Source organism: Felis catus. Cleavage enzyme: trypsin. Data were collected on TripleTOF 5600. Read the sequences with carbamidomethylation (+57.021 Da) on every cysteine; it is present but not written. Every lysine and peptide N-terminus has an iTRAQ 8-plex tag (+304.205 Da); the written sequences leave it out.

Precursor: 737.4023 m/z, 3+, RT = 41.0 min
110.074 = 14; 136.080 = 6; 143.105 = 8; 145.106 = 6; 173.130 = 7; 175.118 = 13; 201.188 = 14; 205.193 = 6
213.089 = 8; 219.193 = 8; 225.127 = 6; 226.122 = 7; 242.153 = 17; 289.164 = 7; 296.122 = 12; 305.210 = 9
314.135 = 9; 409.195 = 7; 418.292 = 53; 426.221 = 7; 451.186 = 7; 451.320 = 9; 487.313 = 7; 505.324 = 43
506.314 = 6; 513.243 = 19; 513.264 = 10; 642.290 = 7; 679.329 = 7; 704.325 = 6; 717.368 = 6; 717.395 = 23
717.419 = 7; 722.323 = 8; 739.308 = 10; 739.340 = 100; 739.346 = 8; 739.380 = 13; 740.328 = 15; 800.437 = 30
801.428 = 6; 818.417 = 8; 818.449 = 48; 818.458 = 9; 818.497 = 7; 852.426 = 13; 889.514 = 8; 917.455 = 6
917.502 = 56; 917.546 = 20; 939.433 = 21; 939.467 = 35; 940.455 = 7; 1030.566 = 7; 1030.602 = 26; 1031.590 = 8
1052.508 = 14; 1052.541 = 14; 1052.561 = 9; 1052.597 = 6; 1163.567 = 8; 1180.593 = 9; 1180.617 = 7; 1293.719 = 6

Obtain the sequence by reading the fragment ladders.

For the precursor at m/z 737.4023 in charge state 3+, the neutral mass is 2209.185 Da.

y series, C-terminal residue first, counted from water plus a proton (19.018):
y1 175.118: +156.100 = R
y ion 289.164: +114.046 = possibly N, or G + G
y ion 426.221: +137.057 = H
y ion 513.243: +87.022 = S
y ion 642.290: +129.047 = E
y ion 739.346: +97.056 = P
y ion 852.426: +113.080 = L/I
y ion 939.467: +87.041 = S
y ion 1052.541: +113.074 = L/I
y ion 1180.617: +128.076 = Q
End of the y ladder to MH+: 1029.58 = unidentified residues

b ladder, starting at 1.007 for a proton, read from the N-terminus:
b1 418.292: +417.285 = L/I with the terminal +304.21
b2 505.324: +87.032 = S
b4 717.419: +212.095 = a gap that fits D + P (order open)
b5 818.458: +101.039 = T
b7 1030.602: +212.144 = a gap that fits L/I + V (order open)

Result: LS{212.095}T{212.144}QLSLPESH{114.046}R, incomplete where a mass is shown. L = Leu or Ile.

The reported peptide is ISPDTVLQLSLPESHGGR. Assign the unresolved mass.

212.095 Da is PD, whose residues add up to 212.080.
212.144 Da is VL, whose residues add up to 212.152.
114.046 Da is GG, whose residues add up to 114.043.
Peptide mass: 2209.201 Da (calculated).

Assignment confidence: almost certain, 99%
What each peak is: y1 (175.118), y3 (289.164), y4 (426.221), y5 (513.243), y6 (642.290), y7 (739.346), y8 (852.426), y9 (939.467), y10 (1052.541), y11 (1180.617), b1 (418.292), b2 (505.324), b4 (717.419), b5 (818.458), b7 (1030.602), y4-NH3 (409.195), y7-NH3 (722.323), y11-NH3 (1163.567), b2-H2O (487.313), b5-H2O (800.437), internal PDT-H2O (296.122), internal PDT (314.135), imm. H (110.074), whole tag (305.210)